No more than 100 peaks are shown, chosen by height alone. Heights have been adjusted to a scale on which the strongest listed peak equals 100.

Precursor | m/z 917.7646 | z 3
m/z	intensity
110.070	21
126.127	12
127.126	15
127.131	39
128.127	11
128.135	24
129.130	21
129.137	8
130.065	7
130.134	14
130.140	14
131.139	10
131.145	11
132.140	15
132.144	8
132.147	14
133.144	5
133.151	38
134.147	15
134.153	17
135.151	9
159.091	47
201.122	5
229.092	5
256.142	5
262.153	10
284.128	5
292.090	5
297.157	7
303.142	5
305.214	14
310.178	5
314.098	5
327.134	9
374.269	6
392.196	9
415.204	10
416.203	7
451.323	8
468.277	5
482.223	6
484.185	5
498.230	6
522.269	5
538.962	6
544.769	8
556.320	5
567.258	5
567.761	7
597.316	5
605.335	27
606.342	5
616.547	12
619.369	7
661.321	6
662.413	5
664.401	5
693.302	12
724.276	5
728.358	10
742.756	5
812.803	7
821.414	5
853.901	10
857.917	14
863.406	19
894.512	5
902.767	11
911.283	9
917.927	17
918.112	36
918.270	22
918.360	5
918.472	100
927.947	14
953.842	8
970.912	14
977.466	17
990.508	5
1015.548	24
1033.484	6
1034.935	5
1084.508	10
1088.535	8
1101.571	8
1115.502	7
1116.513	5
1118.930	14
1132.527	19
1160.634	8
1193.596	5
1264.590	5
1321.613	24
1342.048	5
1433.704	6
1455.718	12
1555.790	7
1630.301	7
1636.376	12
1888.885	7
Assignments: 262.153 y2 +SR; 605.335 y5 +PVF; 977.466 y8 +NEE; 1433.704 y12; 468.277 b1 +(+304.21)-Y; 597.316 b2 +E; 728.358 b3 +M; 1132.527 b7; 1888.885 b13; 392.196 y3-NH3; 159.091 immonium W; 305.214 cleaved tag; 126.127 reporter; 127.126 reporter; 127.131 reporter; 128.127 reporter; 128.135 reporter; 129.130 reporter; 129.137 reporter; 130.134 reporter; 130.140 reporter; 131.139 reporter; 131.145 reporter; 132.140 reporter; 132.144 reporter; 132.147 reporter; 133.144 reporter; 133.151 reporter; 134.147 reporter; 134.153 reporter; 135.151 reporter; 606.342 y5 M+1
Best candidate: (+304.21)-YEMTSDTWLSQQNEEPVFSR, 0.99
Mods: a TMTpro tag on the N-terminus | Elemental formula: C114[13C]7H180N28[15N]2O41S | Theoretical neutral mass: 2750.2819 Da | Explained intensity: 41% | Protein: Inactive dipeptidyl peptidase 10 (DPP10, Q8N608) | Precursor neutral mass: 2750.272 Da | Stretches of unproven order: T4-T7, L9-Q12, P16-F18, S19-R20

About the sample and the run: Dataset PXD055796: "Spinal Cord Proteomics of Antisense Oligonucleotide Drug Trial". The origin of the sample is Homo sapiens. Sample conditions: run type: fraction series; material: spinal cord tissue; extract: high-pH reversed-phase peptide fraction; fraction: 57. For digestion, trypsin was used. The mass spectrometer used was Orbitrap Astral, with HCD as the fragmentation method.